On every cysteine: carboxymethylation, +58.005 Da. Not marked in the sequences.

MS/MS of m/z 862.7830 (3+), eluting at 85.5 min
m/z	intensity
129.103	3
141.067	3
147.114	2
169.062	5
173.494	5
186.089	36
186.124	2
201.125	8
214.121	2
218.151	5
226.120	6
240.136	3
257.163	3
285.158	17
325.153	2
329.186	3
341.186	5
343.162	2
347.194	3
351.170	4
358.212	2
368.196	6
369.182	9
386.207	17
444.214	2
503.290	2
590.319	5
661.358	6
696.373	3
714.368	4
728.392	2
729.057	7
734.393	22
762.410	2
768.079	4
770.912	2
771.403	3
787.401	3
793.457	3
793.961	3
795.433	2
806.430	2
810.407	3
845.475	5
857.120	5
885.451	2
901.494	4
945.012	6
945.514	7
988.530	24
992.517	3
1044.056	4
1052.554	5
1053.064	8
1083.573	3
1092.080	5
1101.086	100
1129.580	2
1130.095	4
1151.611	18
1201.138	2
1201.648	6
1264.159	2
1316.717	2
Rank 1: ANVTPQSSSELRPTTTAALASGVEAK [firm, 99%]
PTMs: none | Formula: C108H184N32O41 | Error: -1.0 ppm | Intensity explained: 79% | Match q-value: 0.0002 | Protein's organism: Homo sapiens | Residues whose order the peaks leave open: A1-N2, S9-E10, L11-R12, P13-A17, A18-L19, G22-V23
Annotation: 129.10 is y1-H2O; 147.11 is y1; 169.06 is b2-NH3; 186.09 is b2; 186.12 is NV-CO internal; 201.13 is y2-NH3; 214.12 is NV internal; 218.15 is y2; 226.12 is PQ internal; 257.16 is a3; 285.16 is b3; 329.19 is y3-H2O; 347.19 is y3; 358.21 is a4; 368.20 is b4-H2O; 369.18 is b4-NH3; 386.21 is b4; 503.29 is y5; 590.32 is y6; 661.36 is y7; 728.39 is y15-NH3^2+; 768.08 is y23^3+; 793.46 is y16^2+; 793.96 is y16^2+ iso1; 845.48 is y9; 857.12 is precursor-NH3^3+; 901.49 is y18^2+; 945.01 is y19^2+; 945.51 is y19^2+ iso1; 988.53 is y20^2+; 1044.06 is y21-NH3^2+; 1052.55 is y21^2+; 1053.06 is y21^2+ iso1; 1092.08 is y22-H2O^2+; 1101.09 is y22^2+; 1151.61 is y23^2+; 1201.14 is y24^2+; 1201.65 is y13-H2O; 1316.72 is y14

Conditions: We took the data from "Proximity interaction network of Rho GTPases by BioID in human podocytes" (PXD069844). The sample material stems from Homo sapiens. Recorded for this sample: material: immortalized podocytes, streptavidin pulldown; treatment: BioID bait Rac1; genotype: wild type. Protease: trypsin. Instrument used: Orbitrap Fusion.